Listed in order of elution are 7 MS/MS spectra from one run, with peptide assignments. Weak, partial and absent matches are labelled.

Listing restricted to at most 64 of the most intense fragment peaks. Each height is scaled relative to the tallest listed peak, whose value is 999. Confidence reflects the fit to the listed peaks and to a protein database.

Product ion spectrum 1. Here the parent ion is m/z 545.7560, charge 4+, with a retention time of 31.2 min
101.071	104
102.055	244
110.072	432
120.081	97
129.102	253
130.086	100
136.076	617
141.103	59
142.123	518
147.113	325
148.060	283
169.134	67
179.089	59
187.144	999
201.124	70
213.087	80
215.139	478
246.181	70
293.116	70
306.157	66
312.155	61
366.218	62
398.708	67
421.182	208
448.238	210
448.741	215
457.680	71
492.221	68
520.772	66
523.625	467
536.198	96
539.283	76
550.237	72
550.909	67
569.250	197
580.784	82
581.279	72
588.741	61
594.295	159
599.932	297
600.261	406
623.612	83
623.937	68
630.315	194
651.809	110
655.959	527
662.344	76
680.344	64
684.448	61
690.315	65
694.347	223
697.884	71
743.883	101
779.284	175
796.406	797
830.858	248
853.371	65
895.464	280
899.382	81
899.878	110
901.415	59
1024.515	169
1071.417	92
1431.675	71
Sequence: ITPAHDQN[Deamidated]DYEVGQRHGLE 0.65; or ITPAHDQ[Deamidated]NDYEVGQRHGLE 0.30
The fragments leave the site open.
Protein: Valine--tRNA ligase (VARS1, P26640) | Position in protein: 592-610 | Taxon: Homo sapiens
Fragment matches under the best match:
101.071	104	imm(Q)
102.055	244	imm(E)
110.072	432	imm(H)
120.081	97	unassigned
129.102	253	unassigned
130.086	100	unassigned
136.076	617	imm(Y)
141.103	59	unassigned
142.123	518	unassigned
147.113	325	unassigned
148.060	283	y1
169.134	67	unassigned
179.089	59	unassigned
187.144	999	a2
201.124	70	unassigned
213.087	80	unassigned
215.139	478	b2
246.181	70	unassigned
293.116	70	unassigned
306.157	66	int(PAH)
312.155	61	unassigned
366.218	62	unassigned
398.708	67	y7 2+
421.182	208	int(PAHD)
448.238	210	y8 2+
448.741	215	y8 2+ isotope
457.680	71	unassigned
492.221	68	y17 4+
520.772	66	unassigned
523.625	467	unassigned
536.198	96	unassigned
539.283	76	unassigned
550.237	72	unassigned
550.909	67	unassigned
569.250	197	unassigned
580.784	82	unassigned
581.279	72	unassigned
588.741	61	unassigned
594.295	159	y10 2+
599.932	297	y15 3+
600.261	406	unassigned
623.612	83	y16 3+
623.937	68	unassigned
630.315	194	unassigned
651.809	110	y11 2+
655.959	527	y17 3+
662.344	76	unassigned
680.344	64	unassigned
684.448	61	unassigned
690.315	65	unassigned
694.347	223	unassigned
697.884	71	unassigned
743.883	101	unassigned
779.284	175	unassigned
796.406	797	y7
830.858	248	y14 2+
853.371	65	unassigned
895.464	280	y8
899.382	81	y15 2+
899.878	110	y15 2+ isotope
901.415	59	unassigned
1024.515	169	y9
1071.417	92	unassigned
1431.675	71	unassigned

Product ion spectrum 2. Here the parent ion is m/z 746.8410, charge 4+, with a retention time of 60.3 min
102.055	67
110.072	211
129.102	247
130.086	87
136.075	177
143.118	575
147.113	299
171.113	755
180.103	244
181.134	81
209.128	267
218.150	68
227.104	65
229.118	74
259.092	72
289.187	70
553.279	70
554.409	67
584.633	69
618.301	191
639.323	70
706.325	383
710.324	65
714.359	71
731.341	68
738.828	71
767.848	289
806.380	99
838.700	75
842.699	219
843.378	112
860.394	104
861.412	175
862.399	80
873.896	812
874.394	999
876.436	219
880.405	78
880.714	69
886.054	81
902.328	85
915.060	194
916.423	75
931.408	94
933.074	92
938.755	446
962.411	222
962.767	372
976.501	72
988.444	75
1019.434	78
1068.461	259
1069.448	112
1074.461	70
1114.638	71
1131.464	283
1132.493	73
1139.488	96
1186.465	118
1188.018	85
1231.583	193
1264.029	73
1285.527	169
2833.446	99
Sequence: VAASGSHLN[Deamidated]GDLDPDDREEGAASTAEEAAK 0.90
Protein: Methionine aminopeptidase 2 (METAP2, P50579) | Position in protein: 7-36 | Taxon: Homo sapiens
Fragment matches:
102.055	67	imm(E)
110.072	211	imm(H)
129.102	247	y1-H2O
130.086	87	y1-NH3
136.075	177	unassigned
143.118	575	a2
147.113	299	y1
171.113	755	b2
180.103	244	unassigned
181.134	81	unassigned
209.128	267	unassigned
218.150	68	y2
227.104	65	unassigned
229.118	74	int(LN[Deamidated])
259.092	72	int(EE)
289.187	70	y3
553.279	70	unassigned
554.409	67	unassigned
584.633	69	unassigned
618.301	191	y6
639.323	70	unassigned
706.325	383	unassigned
710.324	65	y14 2+
714.359	71	unassigned
731.341	68	unassigned
738.828	71	unassigned
767.848	289	y15 2+
806.380	99	y8
838.700	75	unassigned
842.699	219	unassigned
843.378	112	unassigned
860.394	104	y9-NH3
861.412	175	unassigned
862.399	80	unassigned
873.896	812	y17 2+
874.394	999	y17 2+ isotope
876.436	219	unassigned
880.405	78	unassigned
880.714	69	unassigned
886.054	81	y26 3+
902.328	85	unassigned
915.060	194	y27 3+
916.423	75	unassigned
931.408	94	y18 2+
933.074	92	unassigned
938.755	446	y28 3+
962.411	222	y29 3+
962.767	372	unassigned
976.501	72	unassigned
988.444	75	y11-NH3
1019.434	78	unassigned
1068.461	259	unassigned
1069.448	112	unassigned
1074.461	70	unassigned
1114.638	71	unassigned
1131.464	283	y22 2+
1132.493	73	unassigned
1139.488	96	unassigned
1186.465	118	unassigned
1188.018	85	y23 2+
1231.583	193	unassigned
1264.029	73	unassigned
1285.527	169	unassigned
2833.446	99	unassigned

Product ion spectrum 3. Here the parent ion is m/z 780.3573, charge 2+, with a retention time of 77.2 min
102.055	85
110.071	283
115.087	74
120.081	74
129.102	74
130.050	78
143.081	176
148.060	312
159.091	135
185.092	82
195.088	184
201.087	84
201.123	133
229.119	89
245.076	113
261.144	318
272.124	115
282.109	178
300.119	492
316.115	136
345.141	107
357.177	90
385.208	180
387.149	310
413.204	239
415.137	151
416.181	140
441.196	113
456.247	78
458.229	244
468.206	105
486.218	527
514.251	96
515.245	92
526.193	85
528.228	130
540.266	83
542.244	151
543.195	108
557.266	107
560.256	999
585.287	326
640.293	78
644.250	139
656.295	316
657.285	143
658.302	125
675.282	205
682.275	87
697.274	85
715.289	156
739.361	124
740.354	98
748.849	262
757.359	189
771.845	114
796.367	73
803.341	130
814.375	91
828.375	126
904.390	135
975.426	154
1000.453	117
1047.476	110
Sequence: AAEDVVATGADPSDLE 0.99
Protein: Membrane-associated progesterone receptor component 1 (PGRMC1, O00264) | Position in protein: 2-17 | Taxon: Homo sapiens
Fragment matches:
102.055	85	imm(E)
110.071	283	unassigned
115.087	74	a2
120.081	74	unassigned
129.102	74	unassigned
130.050	78	y1-H2O
143.081	176	b2
148.060	312	y1
159.091	135	unassigned
185.092	82	int(PS)
195.088	184	unassigned
201.087	84	int(AE)
201.123	133	int(DL-CO)
229.119	89	int(DL)
245.076	113	int(ED)
261.144	318	y2
272.124	115	b3
282.109	178	int(DPS-H2O)
300.119	492	int(DPS)
316.115	136	int(AED)
345.141	107	int(TGAD)
357.177	90	unassigned
385.208	180	int(DVVA)
387.149	310	b4
413.204	239	int(PSDL)
415.137	151	unassigned
416.181	140	unassigned
441.196	113	unassigned
456.247	78	unassigned
458.229	244	unassigned
468.206	105	b5-H2O
486.218	527	b5
514.251	96	unassigned
515.245	92	unassigned
526.193	85	unassigned
528.228	130	unassigned
540.266	83	unassigned
542.244	151	y5-H2O
543.195	108	unassigned
557.266	107	unassigned
560.256	999	y5
585.287	326	b6
640.293	78	unassigned
644.250	139	unassigned
656.295	316	unassigned
657.285	143	unassigned
658.302	125	unassigned
675.282	205	y6
682.275	87	unassigned
697.274	85	unassigned
715.289	156	unassigned
739.361	124	b8-H2O
740.354	98	unassigned
748.849	262	unassigned
757.359	189	unassigned
771.845	114	prec-NH3 2+
796.367	73	unassigned
803.341	130	y8
814.375	91	unassigned
828.375	126	unassigned
904.390	135	y9
975.426	154	y10
1000.453	117	b11
1047.476	110	unassigned

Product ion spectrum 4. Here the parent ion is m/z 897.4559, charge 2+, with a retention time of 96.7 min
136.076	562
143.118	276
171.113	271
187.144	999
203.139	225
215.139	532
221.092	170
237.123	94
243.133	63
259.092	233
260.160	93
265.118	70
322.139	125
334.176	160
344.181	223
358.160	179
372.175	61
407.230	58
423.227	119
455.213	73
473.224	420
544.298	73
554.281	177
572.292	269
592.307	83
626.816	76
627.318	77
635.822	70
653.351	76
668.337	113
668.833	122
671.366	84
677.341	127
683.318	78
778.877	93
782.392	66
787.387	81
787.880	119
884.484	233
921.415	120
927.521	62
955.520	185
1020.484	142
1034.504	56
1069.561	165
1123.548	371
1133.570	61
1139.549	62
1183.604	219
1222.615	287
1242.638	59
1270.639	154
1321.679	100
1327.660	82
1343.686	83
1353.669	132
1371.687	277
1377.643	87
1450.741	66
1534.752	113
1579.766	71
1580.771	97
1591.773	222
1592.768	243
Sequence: TIEEVVGRANNSTYGLA 0.99
Protein: Aldehyde dehydrogenase, mitochondrial (ALDH2, P05091) | Position in protein: 429-445 | Taxon: Homo sapiens
Fragment matches:
136.076	562	imm(Y)
143.118	276	int(GL-CO)
171.113	271	int(GL)
187.144	999	a2
203.139	225	y2
215.139	532	b2
221.092	170	int(YG)
237.123	94	int(TY-CO)
243.133	63	int(IE)
259.092	233	int(EE)
260.160	93	y3
265.118	70	int(TY)
322.139	125	int(TYG)
334.176	160	int(YGL)
344.181	223	b3
358.160	179	int(EEV)
372.175	61	int(IEE)
407.230	58	unassigned
423.227	119	y4
455.213	73	b4-H2O
473.224	420	b4
544.298	73	a5
554.281	177	b5-H2O
572.292	269	b5
592.307	83	b11 2+
626.816	76	b12-H2O 2+
627.318	77	b12-H2O 2+ isotope
635.822	70	b12 2+
653.351	76	b6-H2O
668.337	113	unassigned
668.833	122	unassigned
671.366	84	b6
677.341	127	b13-H2O 2+
683.318	78	unassigned
778.877	93	unassigned
782.392	66	unassigned
787.387	81	b15-H2O 2+
787.880	119	b15-NH3 2+
884.484	233	b8
921.415	120	unassigned
927.521	62	a9
955.520	185	b9
1020.484	142	unassigned
1034.504	56	unassigned
1069.561	165	b10
1123.548	371	y11
1133.570	61	unassigned
1139.549	62	unassigned
1183.604	219	b11
1222.615	287	y12
1242.638	59	a12
1270.639	154	b12
1321.679	100	y13
1327.660	82	unassigned
1343.686	83	a13
1353.669	132	b13-H2O
1371.687	277	b13
1377.643	87	unassigned
1450.741	66	unassigned
1534.752	113	b14
1579.766	71	y15
1580.771	97	y15 isotope
1591.773	222	b15
1592.768	243	b15 isotope

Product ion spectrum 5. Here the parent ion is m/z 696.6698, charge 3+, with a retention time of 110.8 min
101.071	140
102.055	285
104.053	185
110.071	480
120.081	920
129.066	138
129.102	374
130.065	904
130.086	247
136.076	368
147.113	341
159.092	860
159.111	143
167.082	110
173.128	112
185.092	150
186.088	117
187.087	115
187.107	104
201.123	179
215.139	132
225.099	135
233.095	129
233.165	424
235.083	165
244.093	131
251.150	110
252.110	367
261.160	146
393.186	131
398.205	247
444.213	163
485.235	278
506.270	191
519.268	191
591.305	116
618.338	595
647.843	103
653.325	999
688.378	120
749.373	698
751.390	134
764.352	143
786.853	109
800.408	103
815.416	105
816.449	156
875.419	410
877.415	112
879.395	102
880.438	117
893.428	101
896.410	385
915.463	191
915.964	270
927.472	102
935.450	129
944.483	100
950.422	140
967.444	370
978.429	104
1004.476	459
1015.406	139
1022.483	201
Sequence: NHPAVVMWSVANEPASHLE 0.99
Protein: Beta-glucuronidase (GUSB, P08236) | Position in protein: 439-457 | Taxon: Homo sapiens
Fragment matches:
101.071	140	unassigned
102.055	285	imm(E)
104.053	185	imm(M)
110.071	480	imm(H)
120.081	920	unassigned
129.066	138	unassigned
129.102	374	unassigned
130.065	904	unassigned
130.086	247	unassigned
136.076	368	unassigned
147.113	341	unassigned
159.092	860	imm(W)
159.111	143	int(SV-CO)
167.082	110	unassigned
173.128	112	unassigned
185.092	150	unassigned
186.088	117	int(AN)
187.087	115	unassigned
187.107	104	int(SV)
201.123	179	unassigned
215.139	132	unassigned
225.099	135	int(SH)
233.095	129	unassigned
233.165	424	unassigned
235.083	165	b2-NH3
244.093	131	int(NE)
251.150	110	int(HL)
252.110	367	b2
261.160	146	unassigned
393.186	131	int(PASH)
398.205	247	y3
444.213	163	unassigned
485.235	278	y4
506.270	191	int(PASHL)
519.268	191	b5
591.305	116	unassigned
618.338	595	b6
647.843	103	unassigned
653.325	999	y6
688.378	120	unassigned
749.373	698	b7
751.390	134	unassigned
764.352	143	y7-H2O
786.853	109	unassigned
800.408	103	unassigned
815.416	105	unassigned
816.449	156	unassigned
875.419	410	unassigned
877.415	112	unassigned
879.395	102	y8-NH3
880.438	117	unassigned
893.428	101	unassigned
896.410	385	y8
915.463	191	unassigned
915.964	270	unassigned
927.472	102	unassigned
935.450	129	b8
944.483	100	unassigned
950.422	140	y9-NH3
967.444	370	y9
978.429	104	unassigned
1004.476	459	b9-H2O
1015.406	139	unassigned
1022.483	201	b9

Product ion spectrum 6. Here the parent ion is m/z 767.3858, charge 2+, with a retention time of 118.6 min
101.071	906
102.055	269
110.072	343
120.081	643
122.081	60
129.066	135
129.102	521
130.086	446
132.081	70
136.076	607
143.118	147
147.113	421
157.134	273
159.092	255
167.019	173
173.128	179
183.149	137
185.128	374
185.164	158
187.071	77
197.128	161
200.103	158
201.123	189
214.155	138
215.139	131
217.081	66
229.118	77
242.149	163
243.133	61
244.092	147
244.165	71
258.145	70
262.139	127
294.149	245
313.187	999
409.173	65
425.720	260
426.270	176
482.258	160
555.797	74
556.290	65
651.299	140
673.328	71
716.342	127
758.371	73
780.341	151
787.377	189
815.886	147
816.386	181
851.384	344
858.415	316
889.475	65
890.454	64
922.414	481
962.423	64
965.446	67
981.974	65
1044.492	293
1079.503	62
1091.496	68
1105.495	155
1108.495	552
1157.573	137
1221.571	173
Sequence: LAQLWAAEELDM[Oxidation]K 0.99
Protein: Aminopeptidase B (RNPEP, Q9H4A4) | Position in protein: 508-520 | Taxon: Homo sapiens
Fragment matches:
101.071	906	imm(Q)
102.055	269	imm(E)
110.072	343	unassigned
120.081	643	unassigned
122.081	60	unassigned
129.066	135	unassigned
129.102	521	y1-H2O
130.086	446	y1-NH3
132.081	70	unassigned
136.076	607	unassigned
143.118	147	unassigned
147.113	421	y1
157.134	273	a2
159.092	255	imm(W)
167.019	173	unassigned
173.128	179	unassigned
183.149	137	unassigned
185.128	374	b2
185.164	158	unassigned
187.071	77	unassigned
197.128	161	unassigned
200.103	158	unassigned
201.123	189	unassigned
214.155	138	unassigned
215.139	131	unassigned
217.081	66	unassigned
229.118	77	unassigned
242.149	163	unassigned
243.133	61	unassigned
244.092	147	unassigned
244.165	71	unassigned
258.145	70	unassigned
262.139	127	unassigned
294.149	245	y2
313.187	999	b3
409.173	65	y3
425.720	260	unassigned
426.270	176	b4
482.258	160	unassigned
555.797	74	unassigned
556.290	65	unassigned
651.299	140	y5
673.328	71	unassigned
716.342	127	y6-CH4SO
758.371	73	prec-H2O 2+
780.341	151	y6
787.377	189	y7-CH4SO
815.886	147	unassigned
816.386	181	unassigned
851.384	344	y7
858.415	316	y8-CH4SO
889.475	65	unassigned
890.454	64	unassigned
922.414	481	y8
962.423	64	unassigned
965.446	67	unassigned
981.974	65	unassigned
1044.492	293	y9-CH4SO
1079.503	62	unassigned
1091.496	68	unassigned
1105.495	155	unassigned
1108.495	552	y9
1157.573	137	unassigned
1221.571	173	y10

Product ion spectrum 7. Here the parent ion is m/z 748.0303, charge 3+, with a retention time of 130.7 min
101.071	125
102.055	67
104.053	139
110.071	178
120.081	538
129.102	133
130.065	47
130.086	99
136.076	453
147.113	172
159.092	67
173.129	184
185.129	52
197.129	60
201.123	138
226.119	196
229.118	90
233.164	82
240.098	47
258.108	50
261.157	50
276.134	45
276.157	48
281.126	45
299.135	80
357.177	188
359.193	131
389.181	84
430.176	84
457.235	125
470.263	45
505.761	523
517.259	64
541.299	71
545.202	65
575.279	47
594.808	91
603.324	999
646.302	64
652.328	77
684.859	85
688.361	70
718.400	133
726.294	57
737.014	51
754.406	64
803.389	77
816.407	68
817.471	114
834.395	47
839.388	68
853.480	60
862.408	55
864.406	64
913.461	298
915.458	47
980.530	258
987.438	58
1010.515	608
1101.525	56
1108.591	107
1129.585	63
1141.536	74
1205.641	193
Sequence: VEQIAFDPSNMPPGIEASPDK 0.99
Protein: Catalase (CAT, P04040) | Position in protein: 329-349 | Taxon: Homo sapiens
Fragment matches:
101.071	125	imm(Q)
102.055	67	imm(E)
104.053	139	imm(M)
110.071	178	unassigned
120.081	538	imm(F)
129.102	133	y1-H2O
130.065	47	unassigned
130.086	99	y1-NH3
136.076	453	unassigned
147.113	172	y1
159.092	67	unassigned
173.129	184	unassigned
185.129	52	int(IA)
197.129	60	unassigned
201.123	138	a2
226.119	196	unassigned
229.118	90	b2
233.164	82	unassigned
240.098	47	int(EQ-H2O)
258.108	50	int(EQ)
261.157	50	unassigned
276.134	45	unassigned
276.157	48	unassigned
281.126	45	int(PSN-H2O)
299.135	80	int(PSN)
357.177	188	b3
359.193	131	y3
389.181	84	unassigned
430.176	84	int(PSNM)
457.235	125	y9 2+
470.263	45	b4
505.761	523	y10 2+
517.259	64	y5
541.299	71	b5
545.202	65	unassigned
575.279	47	unassigned
594.808	91	unassigned
603.324	999	unassigned
646.302	64	y6
652.328	77	unassigned
684.859	85	unassigned
688.361	70	b6
718.400	133	unassigned
726.294	57	unassigned
737.014	51	unassigned
754.406	64	unassigned
803.389	77	b7
816.407	68	y8
817.471	114	unassigned
834.395	47	unassigned
839.388	68	unassigned
853.480	60	unassigned
862.408	55	unassigned
864.406	64	unassigned
913.461	298	y9
915.458	47	unassigned
980.530	258	unassigned
987.438	58	unassigned
1010.515	608	y10
1101.525	56	b10
1108.591	107	unassigned
1129.585	63	unassigned
1141.536	74	y11
1205.641	193	unassigned

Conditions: The sample was obtained from Homo sapiens. Sample details: method: Q Exactive, LC-MS/MS. For these spectra the fragmentation method was HCD.